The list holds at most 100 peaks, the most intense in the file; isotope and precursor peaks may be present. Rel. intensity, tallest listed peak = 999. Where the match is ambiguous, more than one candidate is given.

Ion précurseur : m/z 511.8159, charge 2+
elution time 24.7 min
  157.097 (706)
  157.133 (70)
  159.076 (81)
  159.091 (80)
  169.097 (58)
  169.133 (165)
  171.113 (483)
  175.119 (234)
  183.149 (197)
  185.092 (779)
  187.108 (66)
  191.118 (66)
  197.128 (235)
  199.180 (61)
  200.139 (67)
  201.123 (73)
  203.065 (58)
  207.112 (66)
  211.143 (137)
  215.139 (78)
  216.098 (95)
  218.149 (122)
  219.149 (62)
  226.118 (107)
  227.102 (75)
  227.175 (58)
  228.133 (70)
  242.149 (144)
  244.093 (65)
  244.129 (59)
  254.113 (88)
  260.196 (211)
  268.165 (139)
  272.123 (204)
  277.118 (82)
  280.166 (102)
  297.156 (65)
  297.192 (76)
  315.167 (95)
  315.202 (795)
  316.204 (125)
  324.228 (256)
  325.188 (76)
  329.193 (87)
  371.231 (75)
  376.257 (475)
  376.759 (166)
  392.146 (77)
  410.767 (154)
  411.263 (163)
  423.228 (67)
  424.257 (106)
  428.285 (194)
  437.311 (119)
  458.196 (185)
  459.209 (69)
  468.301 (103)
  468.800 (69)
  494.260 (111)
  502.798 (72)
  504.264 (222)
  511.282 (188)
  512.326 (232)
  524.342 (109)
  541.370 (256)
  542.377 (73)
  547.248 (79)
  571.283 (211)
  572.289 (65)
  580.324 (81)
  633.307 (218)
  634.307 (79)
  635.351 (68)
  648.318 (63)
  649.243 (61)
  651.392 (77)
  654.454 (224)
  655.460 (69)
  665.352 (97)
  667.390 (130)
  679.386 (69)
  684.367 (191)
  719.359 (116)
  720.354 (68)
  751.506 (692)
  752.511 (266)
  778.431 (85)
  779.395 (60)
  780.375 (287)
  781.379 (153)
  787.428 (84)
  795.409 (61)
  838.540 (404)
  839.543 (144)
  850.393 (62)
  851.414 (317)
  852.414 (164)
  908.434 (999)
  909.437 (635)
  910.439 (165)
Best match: SPSPLLLPAK - 99%
Elemental formula: C48H83N11O13
Calculated mass: 1021.6172 Da
Share of listed intensity explained: 42%
Precursor neutral mass: 1021.617 Da
Residues whose order the peaks leave open: A9-K10
Annotated peaks: 157.097 is a2, 185.092 is b2, 200.139 is y2-H2O, 201.123 is y2-NH3, 218.149 is y2, 244.129 is a3, 254.113 is b3-H2O, 272.123 is b3, 297.192 is y3-H2O, 315.202 is y3, 316.204 is y3 M+1, 324.228 is int PLL, 376.257 is y7++, 376.759 is y7++ M+1, 410.767 is y8-H2O++, 411.263 is y4-NH3, 428.285 is y4, 437.311 is int PLLL, 468.301 is y9++, 468.800 is y9++ M+1, 524.342 is y5-NH3, 541.370 is y5, 542.377 is y5 M+1, 654.454 is y6, 655.460 is y6 M+1, 751.506 is y7, 752.511 is y7 M+1, 838.540 is y8, 839.543 is y8 M+1
Probable second peptide in the scan: IGAFEDELK/2 at m/z 511.26, with 171.113 is b2, 242.149 is b3, 260.196 is y2, 504.264 is y4, 633.307 is y5, 780.375 is y6, 851.414 is y7, 908.434 is y8

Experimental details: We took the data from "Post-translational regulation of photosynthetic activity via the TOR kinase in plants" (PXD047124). The material is from Nicotiana benthamiana. Agroinfiltrated leaves; biotin-labelled proteins enriched on streptavidin beads, or GFP-fusions immunoprecipitated with anti-GFP nanobody beads; on-bead or S-trap trypsin digestion; C18 nanoLC, Q Exactive Plus positive mode, top-10 DDA. Recorded for this sample: material: leaf; treatment: biotin labelling; time: 2 h; extract: streptavidin enrichment of biotinylated proteins. Protein digestion was performed with trypsin. MS/MS fragmentation: HCD.